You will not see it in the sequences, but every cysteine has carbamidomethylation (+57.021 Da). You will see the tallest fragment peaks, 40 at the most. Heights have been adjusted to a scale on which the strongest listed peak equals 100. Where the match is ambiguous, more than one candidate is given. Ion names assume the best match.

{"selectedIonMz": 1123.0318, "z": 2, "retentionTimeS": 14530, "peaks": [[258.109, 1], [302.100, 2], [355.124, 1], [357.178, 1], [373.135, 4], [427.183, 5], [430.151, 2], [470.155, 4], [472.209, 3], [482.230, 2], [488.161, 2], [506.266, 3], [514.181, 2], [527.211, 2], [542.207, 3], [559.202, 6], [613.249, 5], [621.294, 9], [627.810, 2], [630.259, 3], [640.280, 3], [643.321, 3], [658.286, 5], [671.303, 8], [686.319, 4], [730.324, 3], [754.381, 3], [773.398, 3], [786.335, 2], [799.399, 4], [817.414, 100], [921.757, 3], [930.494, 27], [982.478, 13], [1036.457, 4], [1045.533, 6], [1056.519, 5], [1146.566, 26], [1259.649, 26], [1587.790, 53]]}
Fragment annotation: 506.266 y4 | 621.294 y5 +D | 817.414 y7 +PV | 930.494 y8 +I | 1045.533 y9 +D | 1146.566 y10 +T | 1259.649 y11 +L | 1587.790 y14 +AQE | 302.100 b3 +GED | 488.161 b5 +DA | 559.202 b6 +A | 799.399 y7-H2O | 470.155 b5-H2O | 258.109 int QE | 357.178 int DAAV | 373.135 int DDAA | 427.183 int PVDD | 671.303 int PVDDML
Proposed peptides: {"GEDDAAVAQELTDIPVDDMLK": "good, 95%"}
Chemical formula: C94H153N23O38S | Monoisotopic mass: 2244.0468 Da | Precursor mass error: +1.0 ppm | Explained intensity: 79% | Bonds covered: 11 of 20 | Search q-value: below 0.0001 | Protein: Lectin family protein (BN1205_075500, A0A0F7UWS3) | Position in protein: 438-458

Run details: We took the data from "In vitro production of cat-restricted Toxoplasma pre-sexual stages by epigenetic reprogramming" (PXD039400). Species listed for the study: Homo sapiens and Toxoplasma gondii RH. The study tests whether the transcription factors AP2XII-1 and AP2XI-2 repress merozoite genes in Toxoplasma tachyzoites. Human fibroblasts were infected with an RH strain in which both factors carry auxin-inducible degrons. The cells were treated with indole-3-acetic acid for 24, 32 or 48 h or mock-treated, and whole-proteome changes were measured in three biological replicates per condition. Experimental condition: strain: RH AP2XII-1 mAID / AP2XI-2 mAID; material: infected human foreskin fibroblast cells; genotype: AP2XII-1 and AP2XI-2 conditional double knockdown (auxin-inducible degron); treatment: indole-3-acetic acid (AP2 depletion); time: 48 h; medium: DMEM with 10% fetal bovine serum. The protease here was trypsin. The mass spectrometer used for acquisition was Q Exactive HF.